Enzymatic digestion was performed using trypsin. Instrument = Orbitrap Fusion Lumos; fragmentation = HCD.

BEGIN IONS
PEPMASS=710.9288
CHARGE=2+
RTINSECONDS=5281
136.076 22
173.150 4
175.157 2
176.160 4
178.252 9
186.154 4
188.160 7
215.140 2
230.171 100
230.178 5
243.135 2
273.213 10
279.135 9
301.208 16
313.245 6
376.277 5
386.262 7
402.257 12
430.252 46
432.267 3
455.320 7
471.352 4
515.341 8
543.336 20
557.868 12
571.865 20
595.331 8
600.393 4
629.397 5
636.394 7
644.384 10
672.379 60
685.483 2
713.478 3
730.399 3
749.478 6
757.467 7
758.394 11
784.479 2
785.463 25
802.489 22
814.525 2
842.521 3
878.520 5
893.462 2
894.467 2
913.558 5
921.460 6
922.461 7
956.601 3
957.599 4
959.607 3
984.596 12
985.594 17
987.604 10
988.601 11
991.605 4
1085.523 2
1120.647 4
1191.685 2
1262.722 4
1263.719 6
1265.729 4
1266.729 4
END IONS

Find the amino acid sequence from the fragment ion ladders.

The neutral mass calculated from the precursor m/z 710.9288 and charge 2+ is 1419.843 Da.

Starting from water plus a proton (19.018), the y series reads from the C-terminus:
y2 279.135: +260.117 = perhaps L/I + M(+15.99), or P + Y (order unknown)
y3 636.394: +357.259 = K(+229.16)
y4 749.478: +113.084 = L/I
y5 878.520: +129.042 = E
y6 991.605: +113.085 = L/I
y7 1120.647: +129.042 = E
Final y -> MH+: 300.20 = A with the terminal +229.16

Take a proton (1.007) as the start and read the b series from the N-terminus:
b1 301.208: +300.201 = A with the terminal +229.16
b2 430.252: +129.044 = E
b3 543.336: +113.084 = L/I
b4 672.379: +129.043 = E
b5 785.463: +113.084 = L/I
The gap from the last b ion to the whole peptide (MH+, less water) is 617.38, which corresponds to a gap (residues unknown)

These singly charged ions give only part of the sequence: [+229.1629]-AELELK[+229.1629][260.117 Da]. L is written for L/I.

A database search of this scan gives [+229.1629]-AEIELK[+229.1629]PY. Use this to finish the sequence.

PY weighs 260.116, for the gap of 260.117.
The peptide's calculated mass is 1419.838 Da.

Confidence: very strong
Matched peaks: 136.08 (imm. Y), 215.14 (internal EI-CO), 230.17 (tag ion), 243.14 (internal EI), 273.21 (a(1)), 279.14 (y(2)), 301.21 (b(1)), 402.26 (a(2)), 430.25 (b(2)), 455.32 (internal K[+229.1629]P), 471.35 (internal LK[+229.1629]), 515.34 (a(3)), 543.34 (b(3)), 571.87 (b(6)^2), 600.39 (internal ELK[+229.1629]), 636.39 (y(3)), 644.38 (a(4)), 672.38 (b(4)), 713.48 (internal IELK[+229.1629]), 749.48 (y(4)), 757.47 (a(5)), 785.46 (b(5)), 878.52 (y(5)), 991.61 (y(6)), 1120.65 (y(7))